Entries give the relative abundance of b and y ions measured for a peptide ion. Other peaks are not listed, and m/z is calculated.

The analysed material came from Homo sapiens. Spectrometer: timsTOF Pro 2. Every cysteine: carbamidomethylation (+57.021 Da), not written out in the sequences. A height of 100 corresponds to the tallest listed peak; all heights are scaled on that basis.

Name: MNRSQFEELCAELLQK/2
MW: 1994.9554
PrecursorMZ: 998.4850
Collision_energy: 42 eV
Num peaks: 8
388.255 70 y3+
501.340 100 y4+
630.382 38 y5+
701.419 46 y6+
764.351 60 b6+
1135.520 71 b9+
1295.551 59 b10+
1495.630 44 b12+

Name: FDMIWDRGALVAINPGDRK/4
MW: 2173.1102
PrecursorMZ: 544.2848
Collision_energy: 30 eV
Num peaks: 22
263.103 35 b2+
286.661 25 y5++
303.214 22 y2+
343.683 28 y6++
394.143 9 b3+
435.743 33 y8++
475.262 23 y4+
507.227 28 b4+
546.750 12 b9++
572.315 100 y5+
603.292 3 b10++
652.826 43 b11++
686.358 19 y6+
799.442 24 y7+
834.452 4 y15++
870.479 32 y8+
890.995 29 y16++
969.548 12 y9+
1021.456 15 b8+
1092.493 6 b9+
1205.577 16 b10+
1375.683 32 b12+

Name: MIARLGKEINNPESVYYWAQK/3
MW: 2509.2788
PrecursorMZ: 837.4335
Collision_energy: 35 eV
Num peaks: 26
275.171 47 y2+
346.208 33 y3+
472.270 26 b4+
506.802 73 b9++
532.288 53 y4+
563.824 71 b10++
620.845 66 b11++
635.809 52 y10++
642.376 30 b6+
669.372 57 b12++
692.830 52 y11++
695.351 66 y5+
733.893 100 b13++
770.471 39 b7+
777.409 41 b14++
826.943 60 b15++
858.414 51 y6+
899.513 20 b8+
908.475 57 b16++
957.483 13 y7+
1044.515 51 y8+
1133.584 41 y19++
1173.557 53 y9+
1182.594 49 b20++
1240.683 29 b11+
1270.610 43 y10+

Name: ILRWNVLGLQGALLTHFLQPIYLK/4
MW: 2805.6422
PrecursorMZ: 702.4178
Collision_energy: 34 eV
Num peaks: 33
260.197 40 y2+
383.277 22 b3+
391.737 40 b6++
423.260 16 y3+
476.790 31 b8++
533.332 42 b9++
569.356 26 b4+
579.837 30 y9++
630.361 8 y10++
633.397 35 y5+
683.399 49 b5+
686.903 38 y11++
743.445 38 y12++
761.456 12 y6+
774.475 23 b14++
778.964 27 y13++
782.467 38 b6+
807.474 30 y14++
871.504 8 y15++
874.540 21 y7+
895.551 32 b7+
928.046 40 y16++
952.573 64 b8+
956.556 100 y17++
1013.098 15 y18++
1021.608 11 y8+
1023.604 29 b18++
1062.633 23 y19++
1065.657 28 b9+
1158.667 34 y9+
1193.715 24 b10+
1259.715 23 y10+
1372.799 12 y11+

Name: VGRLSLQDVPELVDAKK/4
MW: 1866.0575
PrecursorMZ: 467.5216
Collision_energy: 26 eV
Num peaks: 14
346.245 59 y3+
450.263 69 y8++
461.272 61 y4+
484.780 93 b9++
499.798 100 y9++
560.340 55 y5+
597.828 58 b11++
626.398 70 b6+
673.424 47 y6+
754.457 84 b7+
802.467 90 y7+
869.484 58 b8+
884.502 36 y16++
899.520 29 y8+

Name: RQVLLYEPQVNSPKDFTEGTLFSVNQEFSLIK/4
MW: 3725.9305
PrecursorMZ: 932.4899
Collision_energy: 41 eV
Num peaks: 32
260.197 59 y2+
285.167 87 b2+
432.745 100 y7++
460.313 64 y4+
489.766 73 y8++
497.319 64 b4+
539.301 79 y9++
607.381 62 y5+
610.404 58 b5+
613.848 81 b10++
736.424 91 y6+
763.417 72 y13++
864.483 60 y7+
884.473 73 b15++
902.509 51 b7+
958.007 96 b16++
978.525 58 y8+
980.507 95 y17++
1008.531 56 b17++
1073.052 62 b18++
1077.594 79 y9+
1101.563 63 b19++
1102.068 78 y19++
1127.621 32 b9+
1152.087 64 b20++
1164.626 70 y10+
1208.629 53 b21++
1251.132 54 y22++
1282.163 73 b22++
1311.694 16 y11+
1325.679 51 b23++
1375.213 71 b24++

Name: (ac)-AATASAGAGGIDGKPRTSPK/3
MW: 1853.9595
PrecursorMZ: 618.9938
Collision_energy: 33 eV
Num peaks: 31
244.166 10 y2+
286.140 23 b3+
331.198 12 y3+
343.203 16 y6++
357.177 10 b4+
435.761 23 y8++
444.209 13 b5+
493.275 29 y9++
515.246 10 b6+
549.817 14 y10++
572.267 11 b7+
578.328 14 y11++
588.346 14 y5+
606.838 28 y12++
642.357 15 y13++
670.868 29 y14++
685.399 23 y6+
700.326 13 b9+
706.386 74 y15++
749.902 100 y16++
762.892 7 b17++
785.421 57 y17++
806.408 16 b18++
813.494 1 y7+
835.945 41 y18++
870.516 14 y8+
871.463 30 y19++
985.543 9 y9+
1098.627 1 y10+
1155.648 12 y11+
1212.670 10 y12+

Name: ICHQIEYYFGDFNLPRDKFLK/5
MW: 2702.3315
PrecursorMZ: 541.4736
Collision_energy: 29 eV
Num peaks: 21
260.197 38 y2+
274.122 60 b2+
407.265 51 y3+
411.181 53 b3+
452.274 81 y7++
472.718 69 b7++
508.816 55 y8++
535.360 43 y4+
539.240 52 b4+
554.250 47 b8++
565.838 83 y9++
639.372 50 y10++
652.324 28 b5+
696.885 62 y11++
725.396 62 y12++
781.366 48 b6+
798.930 53 y13++
903.541 45 y7+
944.429 100 b7+
1016.625 46 y8+
1107.493 38 b8+